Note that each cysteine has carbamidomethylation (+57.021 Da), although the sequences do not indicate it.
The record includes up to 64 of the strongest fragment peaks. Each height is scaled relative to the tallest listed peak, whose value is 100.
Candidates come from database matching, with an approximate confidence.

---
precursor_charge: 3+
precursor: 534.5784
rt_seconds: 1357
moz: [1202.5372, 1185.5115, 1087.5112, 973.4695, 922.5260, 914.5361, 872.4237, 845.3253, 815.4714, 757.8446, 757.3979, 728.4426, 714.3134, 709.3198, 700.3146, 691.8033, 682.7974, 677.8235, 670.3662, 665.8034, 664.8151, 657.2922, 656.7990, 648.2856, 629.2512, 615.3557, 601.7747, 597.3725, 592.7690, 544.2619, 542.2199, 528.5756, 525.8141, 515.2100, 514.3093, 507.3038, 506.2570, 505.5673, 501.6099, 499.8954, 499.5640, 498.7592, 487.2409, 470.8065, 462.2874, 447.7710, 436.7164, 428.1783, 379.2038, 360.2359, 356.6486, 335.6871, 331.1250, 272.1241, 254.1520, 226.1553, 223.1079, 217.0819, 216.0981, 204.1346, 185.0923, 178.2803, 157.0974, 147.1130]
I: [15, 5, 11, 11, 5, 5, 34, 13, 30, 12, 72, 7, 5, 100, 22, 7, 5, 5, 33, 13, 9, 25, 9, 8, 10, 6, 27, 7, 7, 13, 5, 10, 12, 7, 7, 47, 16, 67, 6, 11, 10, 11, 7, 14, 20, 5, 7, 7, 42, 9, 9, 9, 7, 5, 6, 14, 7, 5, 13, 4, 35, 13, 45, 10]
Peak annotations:
  147.1130 y1 +K
  204.1346 y2 +G
  360.2359 y3 +R
  507.3038 y4 +F
  254.1520 y4++
  670.3662 y5 +Y
  335.6871 y5++
  757.3979 y6 +S
  379.2038 y6++
  872.4237 y7 +D
  436.7164 y7++
  973.4695 y8 +T
  487.2409 y8++
  1087.5112 y9 +N
  544.2619 y9++
  1202.5372 y10 +D
  601.7747 y10++
  665.8034 y11++ +Q
  709.3198 y12++ +S
  757.8446 y13++ +P
  505.5673 y13+++
  185.0923 b2 +SP
  272.1241 b3 +S
  515.2100 b5 +QD
  629.2512 b6 +N
  845.3253 b8 +TD
  1185.5115 y10-NH3
  592.7690 y10-H2O++
  656.7990 y11-H2O++
  657.2922 y11-NH3++
  700.3146 y12-H2O++
  157.0974 a2
  528.5756 prec-H2O+++
  216.0981 internal SQ
  217.0819 internal TD
  331.1250 internal SQD
  428.1783 internal PSQD
  542.2199 internal PSQDN
Plausible peptides:
1) SPSQDNTDSYFRGK (99%)
Chemical formula: C67H100N20O26 | Calculated monoisotopic mass: 1600.7118 Da | Cleavages seen: 13 of 13 | Order taken from the database: none

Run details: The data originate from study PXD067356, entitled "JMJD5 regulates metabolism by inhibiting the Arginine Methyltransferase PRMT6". Species listed for the study: Homo sapiens and Mus musculus. Experimental condition: genotype: JMJD5 catalytically dead mutant. Digestion: trypsin. The peptide ions were fragmented by HCD; the mass spectrometer was Orbitrap Fusion Lumos.